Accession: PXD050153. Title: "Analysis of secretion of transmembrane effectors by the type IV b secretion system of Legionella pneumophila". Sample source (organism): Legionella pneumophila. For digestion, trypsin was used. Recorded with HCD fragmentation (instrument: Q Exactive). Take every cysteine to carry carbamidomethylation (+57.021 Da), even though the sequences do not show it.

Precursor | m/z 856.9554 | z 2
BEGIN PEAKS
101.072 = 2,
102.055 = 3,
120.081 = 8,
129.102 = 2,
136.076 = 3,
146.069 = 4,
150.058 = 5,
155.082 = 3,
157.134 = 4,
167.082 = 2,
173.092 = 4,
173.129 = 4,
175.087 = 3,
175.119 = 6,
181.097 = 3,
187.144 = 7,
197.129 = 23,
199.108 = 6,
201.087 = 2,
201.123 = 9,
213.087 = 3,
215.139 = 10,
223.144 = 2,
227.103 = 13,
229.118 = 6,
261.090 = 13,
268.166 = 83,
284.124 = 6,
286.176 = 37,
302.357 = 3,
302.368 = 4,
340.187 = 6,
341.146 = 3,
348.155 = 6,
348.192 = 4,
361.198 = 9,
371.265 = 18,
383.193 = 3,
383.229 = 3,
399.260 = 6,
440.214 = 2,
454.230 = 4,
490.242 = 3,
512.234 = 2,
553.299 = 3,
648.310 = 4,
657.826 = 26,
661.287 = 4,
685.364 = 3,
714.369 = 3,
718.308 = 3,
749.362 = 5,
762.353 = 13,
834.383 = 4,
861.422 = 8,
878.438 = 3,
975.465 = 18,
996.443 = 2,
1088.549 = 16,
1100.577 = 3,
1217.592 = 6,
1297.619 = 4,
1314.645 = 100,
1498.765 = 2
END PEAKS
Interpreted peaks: 102.055: imm. E, 155.082: internal-TA-H2O, 173.092: internal-TA, 175.119: y1, 187.144: a2, 197.129: b2-H2O, 199.108: internal-PE-CO, 201.087: internal-AE, 215.139: b2, 227.103: internal-PE, 268.166: b3-H2O, 286.176: b3, 340.187: internal-LPE, 361.198: y2, 371.265: a4, 383.229: internal-TALP, 399.260: b4, 454.230: internal-PELN, 490.242: y3, 553.299: internal-PELNV, 648.310: y5, 657.826: y11²⁺, 714.369: y12²⁺, 762.353: y6, 861.422: y7, 975.465: y8, 1088.549: y9, 1217.592: y10, 1297.619: y11-NH3, 1314.645: y11, 1498.765: y13
What it could be:
1. ITALPELNVNSAEWR (confidence 99%)
PTMs: none | Calculated mass: 1711.8893 Da | Explained intensity: 77% | Backbone bonds with an ion: 12 of 14 | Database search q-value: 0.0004 | From protein: DotC (dotC, A0A128XJK1) | Residues: 249-263 | Precursor neutral mass: 1711.896 Da | Order not fixed by the main ion series: I1-T2, S11-A12